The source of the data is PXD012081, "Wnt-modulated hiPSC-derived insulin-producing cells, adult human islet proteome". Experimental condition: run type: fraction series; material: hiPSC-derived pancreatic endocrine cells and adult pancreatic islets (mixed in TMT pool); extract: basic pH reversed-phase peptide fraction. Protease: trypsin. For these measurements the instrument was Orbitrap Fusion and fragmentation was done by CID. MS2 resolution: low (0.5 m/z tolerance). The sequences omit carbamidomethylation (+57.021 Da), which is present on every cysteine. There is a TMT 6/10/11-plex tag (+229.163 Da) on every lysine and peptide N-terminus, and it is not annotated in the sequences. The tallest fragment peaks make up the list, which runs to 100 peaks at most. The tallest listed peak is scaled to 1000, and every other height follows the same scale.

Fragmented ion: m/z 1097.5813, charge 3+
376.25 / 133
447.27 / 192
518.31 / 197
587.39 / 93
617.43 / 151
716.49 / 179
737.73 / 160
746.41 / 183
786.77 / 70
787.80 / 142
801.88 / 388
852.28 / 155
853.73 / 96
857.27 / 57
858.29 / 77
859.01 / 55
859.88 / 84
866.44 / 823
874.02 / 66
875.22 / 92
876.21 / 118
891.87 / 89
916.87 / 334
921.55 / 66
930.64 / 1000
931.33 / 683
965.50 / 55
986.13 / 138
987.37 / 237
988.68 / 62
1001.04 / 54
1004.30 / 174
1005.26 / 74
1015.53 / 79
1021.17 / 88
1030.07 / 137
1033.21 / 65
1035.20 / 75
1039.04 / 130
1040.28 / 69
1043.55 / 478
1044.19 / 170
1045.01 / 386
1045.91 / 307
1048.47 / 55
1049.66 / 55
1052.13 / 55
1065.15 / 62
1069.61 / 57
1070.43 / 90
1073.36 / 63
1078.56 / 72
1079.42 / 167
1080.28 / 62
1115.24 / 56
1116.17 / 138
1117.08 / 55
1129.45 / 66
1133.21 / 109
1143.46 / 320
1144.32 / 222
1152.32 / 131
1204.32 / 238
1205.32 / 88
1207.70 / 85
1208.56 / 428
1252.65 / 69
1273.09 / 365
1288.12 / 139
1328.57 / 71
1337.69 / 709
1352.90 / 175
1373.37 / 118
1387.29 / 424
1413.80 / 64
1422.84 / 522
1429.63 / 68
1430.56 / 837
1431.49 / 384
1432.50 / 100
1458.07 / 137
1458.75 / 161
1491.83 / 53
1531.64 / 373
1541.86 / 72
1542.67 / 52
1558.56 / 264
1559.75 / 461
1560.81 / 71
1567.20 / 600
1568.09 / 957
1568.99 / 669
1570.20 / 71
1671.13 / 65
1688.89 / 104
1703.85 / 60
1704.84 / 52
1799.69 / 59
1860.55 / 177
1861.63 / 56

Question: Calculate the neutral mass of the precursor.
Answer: Using (m/z − 1.00728) × 3, the mass is 3289.722 Da.

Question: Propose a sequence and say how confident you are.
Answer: KEAAEEKEEEPEAEEEEVAAK (confidence 99%)

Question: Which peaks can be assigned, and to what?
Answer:
376.25: y1
447.27: y2
518.31: y3
617.43: y4
746.41: y5
875.22: y6
1004.30: y7
1133.21: y8
1204.32: y9
1430.56: y11
1559.75: y12
1688.89: y13
1152.32: y16^2
1252.65: y18^2
1288.12: y19^2
859.01: y19^3
1352.90: y20^2
587.39: b1
737.73: b7^2
801.88: b8^2
866.44: b9^2
930.64: b10^2
1044.19: b12^2
1208.56: b15^2
1273.09: b16^2
1337.69: b17^2
1387.29: b18^2
1422.84: b19^2
1458.07: b20^2
1799.69: y14-H2O
1070.43: b13-H2O^2
1328.57: b17-H2O^2
1703.85: a9
987.37: b5 or y7-NH3
1005.26: y7+i
1205.32: y9+i
1431.49: y11+i
1560.81: y12+i